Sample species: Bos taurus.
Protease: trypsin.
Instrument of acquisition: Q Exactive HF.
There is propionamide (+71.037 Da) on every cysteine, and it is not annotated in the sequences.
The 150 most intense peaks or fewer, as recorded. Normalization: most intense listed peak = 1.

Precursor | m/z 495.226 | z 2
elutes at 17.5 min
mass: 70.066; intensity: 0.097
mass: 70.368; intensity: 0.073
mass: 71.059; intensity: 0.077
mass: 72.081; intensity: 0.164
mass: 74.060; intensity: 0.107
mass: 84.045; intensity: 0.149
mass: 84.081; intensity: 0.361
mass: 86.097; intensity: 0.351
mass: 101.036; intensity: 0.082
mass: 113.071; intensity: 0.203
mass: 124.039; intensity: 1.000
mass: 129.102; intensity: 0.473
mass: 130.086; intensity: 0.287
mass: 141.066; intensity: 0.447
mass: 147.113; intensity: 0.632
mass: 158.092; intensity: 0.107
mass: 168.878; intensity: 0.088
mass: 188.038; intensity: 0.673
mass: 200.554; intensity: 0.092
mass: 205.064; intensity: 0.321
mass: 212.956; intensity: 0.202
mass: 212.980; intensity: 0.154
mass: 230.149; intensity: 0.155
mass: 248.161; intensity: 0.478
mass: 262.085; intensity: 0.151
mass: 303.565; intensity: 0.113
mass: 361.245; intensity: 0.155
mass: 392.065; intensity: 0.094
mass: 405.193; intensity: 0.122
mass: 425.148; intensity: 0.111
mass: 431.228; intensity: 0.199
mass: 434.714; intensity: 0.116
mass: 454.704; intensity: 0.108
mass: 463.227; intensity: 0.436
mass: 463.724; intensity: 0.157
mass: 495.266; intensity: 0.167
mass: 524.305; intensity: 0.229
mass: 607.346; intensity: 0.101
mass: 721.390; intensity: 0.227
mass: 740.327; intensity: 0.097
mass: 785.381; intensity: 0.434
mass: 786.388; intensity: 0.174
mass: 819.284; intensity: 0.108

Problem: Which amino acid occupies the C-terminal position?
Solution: Lysine [K].

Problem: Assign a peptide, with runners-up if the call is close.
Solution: GM(ox)NM(ox)YLTK (99%)

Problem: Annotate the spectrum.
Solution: {"147.113": "y1+", "248.161": "y2+", "361.245": "y3+", "524.305": "y4+", "785.381": "y6+", "205.064": "b2+", "129.102": "y1-H2O+", "130.086": "y1-NH3+", "230.149": "y2-H2O+", "607.346": "y5-CH4SO+", "721.390": "y6-CH4SO+", "141.066": "b2-CH4SO+", "463.227": "precursor-CH4SO++", "425.148": "int. NM(ox)Y", "74.060": "immonium T", "84.081": "immonium K-NH3", "86.097": "immonium L/I", "463.724": "precursor-CH4SO++ isotope", "786.388": "y6+ isotope"}

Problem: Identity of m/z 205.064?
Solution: You are looking at b2+ at m/z 205.064, which corresponds to the first 2 residues (GM), charge 1+.

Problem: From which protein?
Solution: Aminopeptidase (NPEPPS, E1BP91), residues 462 to 469.

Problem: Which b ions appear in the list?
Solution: b2.

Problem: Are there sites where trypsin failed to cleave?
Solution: None were missed.